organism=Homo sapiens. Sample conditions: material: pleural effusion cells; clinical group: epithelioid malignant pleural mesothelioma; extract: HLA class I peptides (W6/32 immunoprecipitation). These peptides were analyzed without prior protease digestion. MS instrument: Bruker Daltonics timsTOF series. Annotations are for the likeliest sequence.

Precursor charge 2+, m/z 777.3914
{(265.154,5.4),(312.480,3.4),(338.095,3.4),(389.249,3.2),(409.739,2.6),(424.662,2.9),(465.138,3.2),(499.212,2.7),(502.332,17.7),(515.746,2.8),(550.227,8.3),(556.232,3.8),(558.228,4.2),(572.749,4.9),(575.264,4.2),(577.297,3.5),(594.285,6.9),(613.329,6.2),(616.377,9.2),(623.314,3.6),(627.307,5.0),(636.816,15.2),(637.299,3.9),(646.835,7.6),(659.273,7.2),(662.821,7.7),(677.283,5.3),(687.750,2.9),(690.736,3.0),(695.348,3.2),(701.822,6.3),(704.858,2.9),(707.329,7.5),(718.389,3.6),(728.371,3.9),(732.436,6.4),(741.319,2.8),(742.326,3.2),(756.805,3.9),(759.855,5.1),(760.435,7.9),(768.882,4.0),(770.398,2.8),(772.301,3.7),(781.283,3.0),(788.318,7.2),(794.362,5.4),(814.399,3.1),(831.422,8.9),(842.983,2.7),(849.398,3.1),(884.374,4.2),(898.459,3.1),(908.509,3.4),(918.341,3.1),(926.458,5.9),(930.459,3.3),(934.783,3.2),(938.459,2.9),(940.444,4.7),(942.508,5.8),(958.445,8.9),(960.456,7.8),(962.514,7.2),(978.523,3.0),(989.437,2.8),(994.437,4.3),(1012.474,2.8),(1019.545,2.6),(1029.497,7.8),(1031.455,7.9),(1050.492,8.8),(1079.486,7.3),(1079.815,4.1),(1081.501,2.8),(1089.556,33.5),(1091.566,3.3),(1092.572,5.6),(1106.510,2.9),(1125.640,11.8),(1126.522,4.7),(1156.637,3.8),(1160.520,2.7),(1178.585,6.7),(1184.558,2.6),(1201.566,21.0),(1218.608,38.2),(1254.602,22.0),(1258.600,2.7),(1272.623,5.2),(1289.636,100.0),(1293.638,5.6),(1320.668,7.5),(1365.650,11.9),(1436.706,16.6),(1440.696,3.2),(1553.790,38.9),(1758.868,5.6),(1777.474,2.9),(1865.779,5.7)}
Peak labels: 1289.64: b12 | 1553.79: prec | 1218.61: b11 | 1089.56: b10 | 1201.57: b11-NH3 | 502.33: b4 | 1436.71: b13 | 636.82: b12-NH3 2+ | 616.38: b5 | 760.44: b7 | 707.33: y6 | 732.44: a7 | 1293.64: y12 | 794.36: y7 | 265.15: y2 | 1272.62: b12-NH3 | 575.26: y5-H2O | 768.88: prec-NH3 2+ | 389.25: b3 | 695.35: y13-NH3 2+
ID: FLKINGSSNQEAFV
Probability: 0.99
Monoisotopic mass: 1552.7886 Da
Bond coverage: 10 of 13
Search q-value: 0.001
Measured neutral mass: 1552.768 Da
Order not shown by the fragments: F1-L2, G6-S7, N9-Q10